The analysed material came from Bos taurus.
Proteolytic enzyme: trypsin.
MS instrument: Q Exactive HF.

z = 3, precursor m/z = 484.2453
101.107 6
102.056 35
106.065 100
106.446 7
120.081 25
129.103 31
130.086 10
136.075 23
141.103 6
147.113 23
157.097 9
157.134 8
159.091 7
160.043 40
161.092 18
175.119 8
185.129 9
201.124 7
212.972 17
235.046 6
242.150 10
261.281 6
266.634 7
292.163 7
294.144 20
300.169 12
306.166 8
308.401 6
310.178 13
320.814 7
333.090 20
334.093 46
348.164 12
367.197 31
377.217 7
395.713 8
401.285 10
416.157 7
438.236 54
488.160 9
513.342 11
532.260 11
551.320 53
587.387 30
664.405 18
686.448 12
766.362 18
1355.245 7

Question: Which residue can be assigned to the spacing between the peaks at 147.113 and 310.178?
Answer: gap=163.065; residue=tyrosine (Y); residue mass=163.063

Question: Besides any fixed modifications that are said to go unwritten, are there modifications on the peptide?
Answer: No modifications to list.

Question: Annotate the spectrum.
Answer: 147.113 y_1, 310.178 y_2, 367.197 y_3, 438.236 y_4, 551.320 y_5, 664.405 y_6, 300.169 b_2, 129.103 y_1-H2O, 130.086 y_1-NH3, 242.150 internal LAG, 416.157 internal WDN, 488.160 internal DNEE, 101.107 imm. K, 102.056 imm. E, 136.075 imm. Y, 159.091 imm. W

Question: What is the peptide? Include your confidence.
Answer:
- IWDNEEILAGYK | confident, 99%

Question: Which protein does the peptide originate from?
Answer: Asparagine--tRNA ligase, cytoplasmic (NARS, Q2KJG3), residues 490 to 501 (other genes whose proteins hold it: 1).

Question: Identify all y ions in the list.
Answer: y1, y2, y3, y4, y5 and y6.

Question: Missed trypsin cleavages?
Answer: None present.

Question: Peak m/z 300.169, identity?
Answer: Ion b_2 is the peak at m/z 300.169: the first 2 residues (IW), charge 1+.